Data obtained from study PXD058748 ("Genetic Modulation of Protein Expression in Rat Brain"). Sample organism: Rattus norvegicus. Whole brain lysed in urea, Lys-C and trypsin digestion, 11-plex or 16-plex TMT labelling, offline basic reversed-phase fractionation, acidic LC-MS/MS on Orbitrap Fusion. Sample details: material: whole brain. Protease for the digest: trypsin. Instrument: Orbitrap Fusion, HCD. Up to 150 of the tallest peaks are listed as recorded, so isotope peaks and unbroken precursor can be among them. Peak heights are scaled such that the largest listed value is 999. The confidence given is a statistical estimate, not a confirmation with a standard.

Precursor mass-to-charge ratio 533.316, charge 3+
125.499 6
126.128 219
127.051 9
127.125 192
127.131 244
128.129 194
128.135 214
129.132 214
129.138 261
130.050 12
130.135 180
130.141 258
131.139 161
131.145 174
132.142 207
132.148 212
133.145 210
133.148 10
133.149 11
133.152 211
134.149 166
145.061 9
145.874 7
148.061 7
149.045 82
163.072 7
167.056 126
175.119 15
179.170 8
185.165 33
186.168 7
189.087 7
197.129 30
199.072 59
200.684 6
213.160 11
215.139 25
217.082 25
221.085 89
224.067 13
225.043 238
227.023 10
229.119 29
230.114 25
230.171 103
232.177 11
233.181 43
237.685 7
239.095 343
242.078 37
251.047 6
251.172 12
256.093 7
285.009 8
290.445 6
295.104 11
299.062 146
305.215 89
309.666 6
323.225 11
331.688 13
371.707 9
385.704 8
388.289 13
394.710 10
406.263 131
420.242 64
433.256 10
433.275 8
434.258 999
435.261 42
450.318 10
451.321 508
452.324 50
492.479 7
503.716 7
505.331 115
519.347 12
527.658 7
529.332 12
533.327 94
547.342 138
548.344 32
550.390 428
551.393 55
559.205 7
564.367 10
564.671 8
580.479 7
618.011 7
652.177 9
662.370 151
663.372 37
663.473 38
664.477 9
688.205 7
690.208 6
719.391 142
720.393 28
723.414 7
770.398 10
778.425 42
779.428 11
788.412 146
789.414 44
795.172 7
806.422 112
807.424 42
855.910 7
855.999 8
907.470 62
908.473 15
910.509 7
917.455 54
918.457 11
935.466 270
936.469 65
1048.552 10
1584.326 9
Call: (tmtpro)-EIDGSEIVK(tmtpro)
Certainty: 0.99
Modified residues: a TMTpro tag on the N-terminus and a TMTpro tag on K9
Formula: C58[13C]14H122N12[15N]4O23
Cleavages seen: 8 of 8
Protein match: Dedicator of cytokinesis protein 4 (Dock4, A0A8I5ZNR8)
Taxon: Rattus norvegicus
Observed mass: 1596.926 Da
Order not shown by the fragments: none
Assigned peaks:
b1 434.258
y1 451.321
y2 550.390
b6 935.466
reporter 129.138
reporter 130.141
reporter 127.131
reporter 126.128
reporter 129.132
reporter 128.135
reporter 132.148
reporter 133.152
reporter 133.145
reporter 132.142
reporter 128.129
reporter 127.125
reporter 130.135
reporter 131.145
reporter 134.149
reporter 131.139
b3 662.370
b5-H2O 788.412
b4 719.391
b2 547.342
a1 406.263
b5 806.422
intact tag 305.215
b6 13C 936.469
a6 907.470
internal SE-H2O 199.072
y2 13C 551.393
b6-H2O 917.455
y1 13C 452.324
b5-H2O 13C 789.414
b1 13C 435.261
a5 778.425
b5 13C 807.424
y3 663.473
b3 13C 663.372
internal IV-CO 185.165
b2 13C 548.344
internal ID 229.119
b4 13C 720.393
internal SE 217.082
a6 13C 908.473
a2 519.347
b2-H2O 529.332
b6-H2O 13C 918.457
a5 13C 779.428
reporter 133.149
internal IV 213.160
reporter 133.148
b7 1048.552
y3 13C 664.477
internal GS 145.061
internal GS-H2O 127.051
internal IV-CO 13C 186.168
internal SE-CO 189.087